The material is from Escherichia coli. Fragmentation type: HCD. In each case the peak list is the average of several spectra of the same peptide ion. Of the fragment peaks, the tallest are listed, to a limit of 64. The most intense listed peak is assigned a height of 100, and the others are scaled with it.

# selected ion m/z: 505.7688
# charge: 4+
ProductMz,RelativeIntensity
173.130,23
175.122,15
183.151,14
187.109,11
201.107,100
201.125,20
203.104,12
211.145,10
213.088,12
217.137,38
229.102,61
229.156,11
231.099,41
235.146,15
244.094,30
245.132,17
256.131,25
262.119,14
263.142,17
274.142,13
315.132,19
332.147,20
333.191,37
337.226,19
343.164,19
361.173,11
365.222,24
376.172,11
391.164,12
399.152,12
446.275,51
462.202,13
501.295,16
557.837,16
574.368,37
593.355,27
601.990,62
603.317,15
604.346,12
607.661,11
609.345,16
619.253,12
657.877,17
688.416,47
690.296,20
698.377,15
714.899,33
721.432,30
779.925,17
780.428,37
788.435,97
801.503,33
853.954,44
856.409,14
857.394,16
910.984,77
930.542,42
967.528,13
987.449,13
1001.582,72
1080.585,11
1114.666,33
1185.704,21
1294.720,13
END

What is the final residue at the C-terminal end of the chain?
Arginine, symbol R.

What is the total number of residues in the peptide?
18 residues in total.

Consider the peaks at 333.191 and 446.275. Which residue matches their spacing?
The separation is 113.084, consistent with leucine or isoleucine (L/I) at residue mass 113.084.

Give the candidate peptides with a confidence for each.
1. TVPM[Oxidation]FNEALAELNKIASR - probable, 95%

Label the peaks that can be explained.
y1	175.122
y3	333.191
y4	446.275
y5	574.368
y6	688.416
y7	801.503
y8	930.542
y9	1001.582
y9++	501.295
y10	1114.666
y10++	557.837
y11	1185.704
y11++	593.355
y12++	657.877
y13++	714.899
y14++	788.435
b2	201.125
y14-NH3++	779.925
a2	173.130
int NEA	315.132
int FNE	391.164
int FNEA	462.202

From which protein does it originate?
Small ribosomal subunit protein uS2 (rpsB, P0A7V0), residues 46 to 63.

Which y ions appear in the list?
y1, y3, y4, y5, y6, y7, y8, y9, y10, y11, y12, y13 and y14.

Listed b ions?
b2.

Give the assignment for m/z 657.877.
Identity of m/z 657.877: y12++ - the last 12 residues (EALAELNKIASR), charge 2+.